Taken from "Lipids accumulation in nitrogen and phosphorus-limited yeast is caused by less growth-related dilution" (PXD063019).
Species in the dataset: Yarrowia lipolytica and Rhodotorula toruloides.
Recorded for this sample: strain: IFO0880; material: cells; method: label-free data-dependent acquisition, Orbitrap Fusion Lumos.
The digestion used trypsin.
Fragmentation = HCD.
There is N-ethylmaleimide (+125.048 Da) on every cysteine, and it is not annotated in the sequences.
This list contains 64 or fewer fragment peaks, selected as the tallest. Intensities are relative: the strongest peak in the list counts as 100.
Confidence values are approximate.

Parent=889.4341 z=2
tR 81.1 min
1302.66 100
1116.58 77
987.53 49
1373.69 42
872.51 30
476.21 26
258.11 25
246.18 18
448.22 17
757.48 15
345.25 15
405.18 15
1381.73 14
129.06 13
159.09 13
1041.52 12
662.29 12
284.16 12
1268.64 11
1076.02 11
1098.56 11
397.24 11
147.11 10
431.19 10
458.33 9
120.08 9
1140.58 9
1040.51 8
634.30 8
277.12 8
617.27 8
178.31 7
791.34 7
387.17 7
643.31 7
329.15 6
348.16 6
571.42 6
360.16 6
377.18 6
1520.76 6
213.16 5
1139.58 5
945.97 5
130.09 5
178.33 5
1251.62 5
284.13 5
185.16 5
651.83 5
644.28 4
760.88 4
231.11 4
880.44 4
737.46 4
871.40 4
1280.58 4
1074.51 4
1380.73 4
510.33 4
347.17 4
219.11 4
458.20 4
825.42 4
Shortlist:
1) GAEFAWEDN(+0.98)GELLVVK (99%)
Modifications: deamidation on N9; Chemical formula: C81H120N18O27; Theoretical neutral mass: 1776.8570 Da; Explained intensity: 76%; Bonds covered: 13 of 15
Peak assignments:
1302.66 100 <y11+>
1116.58 77 <y10+>
987.53 49 <y9+>
1373.69 42 <y12+>
872.51 30 <y8+>
476.21 26 <b5+>
258.11 25 <b3+>
246.18 18 <y2+>
448.22 17 <a5+>
757.48 15 <y7+>
345.25 15 <y3+>
405.18 15 <b4+>
1381.73 14 <unknown>
129.06 13 <b2+>
159.09 13 <W immonium>
1041.52 12 <unknown>
662.29 12 <b6+>
284.16 12 <unknown>
1268.64 11 <unknown>
1076.02 11 <unknown>
1098.56 11 <y10-H2O+>
397.24 11 <unknown>
147.11 10 <y1+>
431.19 10 <unknown>
458.33 9 <y4+>
120.08 9 <F immonium>
1140.58 9 <unknown>
1040.51 8 <unknown>
634.30 8 <a6+>
277.12 8 <internal EF>
617.27 8 <unknown>
178.31 7 <unknown>
791.34 7 <b7+>
387.17 7 <b4-H2O+>
643.31 7 <y11-NH3++>
329.15 6 <unknown>
348.16 6 <internal AEF>
571.42 6 <y5+>
360.16 6 <unknown>
377.18 6 <a4+>
1520.76 6 <y13+>
213.16 5 <internal LV>
1139.58 5 <unknown>
945.97 5 <unknown>
130.09 5 <y1-NH3+>
178.33 5 <unknown>
1251.62 5 <unknown>
284.13 5 <unknown>
185.16 5 <internal LV-CO>
651.83 5 <y11++>
644.28 4 <b6-H2O+>
760.88 4 <y13++>
231.11 4 <unknown>
880.44 4 <unknown>
737.46 4 <unknown>
871.40 4 <unknown>
1280.58 4 <unknown>
1074.51 4 <unknown>
1380.73 4 <unknown>
510.33 4 <unknown>
347.17 4 <unknown>
219.11 4 <internal FA>
458.20 4 <b5-H2O+>
825.42 4 <unknown>